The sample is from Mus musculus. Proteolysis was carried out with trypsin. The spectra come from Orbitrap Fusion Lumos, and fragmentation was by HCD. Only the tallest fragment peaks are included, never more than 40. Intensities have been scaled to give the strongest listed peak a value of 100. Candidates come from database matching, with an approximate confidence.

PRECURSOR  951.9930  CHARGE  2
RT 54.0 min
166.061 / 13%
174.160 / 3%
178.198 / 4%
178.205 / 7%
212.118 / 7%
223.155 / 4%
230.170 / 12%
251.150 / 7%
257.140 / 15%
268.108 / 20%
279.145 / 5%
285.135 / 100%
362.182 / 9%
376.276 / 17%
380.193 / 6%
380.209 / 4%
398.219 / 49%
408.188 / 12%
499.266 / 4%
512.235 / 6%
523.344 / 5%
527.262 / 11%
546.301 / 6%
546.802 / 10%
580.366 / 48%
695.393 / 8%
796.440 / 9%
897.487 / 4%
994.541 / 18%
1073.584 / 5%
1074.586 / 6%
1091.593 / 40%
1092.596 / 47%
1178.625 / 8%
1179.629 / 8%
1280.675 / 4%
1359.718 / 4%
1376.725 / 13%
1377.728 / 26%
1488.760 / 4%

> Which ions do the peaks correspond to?
376.276 y1 +K(tmt), 523.344 y2 +F, 580.366 y3 +G, 695.393 y4 +D, 796.440 y5 +T, 897.487 y6 +T, 994.541 y7 +P, 1091.593 y8 +P, 546.301 y8^2+, 1178.625 y9 +S, 1376.725 y11 +PT, 285.135 b2 +FH, 398.219 b3 +L, 527.262 b4 +E, 1073.584 y8-H2O, 380.209 b3-H2O, 257.140 a2, 499.266 a4, 223.155 internal HL-CO, 251.150 internal HL, 362.182 internal HLE-H2O, 380.193 internal HLE, 512.235 internal PPTTD, 230.170 intact tag, 1074.586 y8-H2O M+1, 1092.596 y8 M+1, 1179.629 y9 M+1

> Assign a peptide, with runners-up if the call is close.
FHLEPTSPPTTDGFK(tmt) (99%)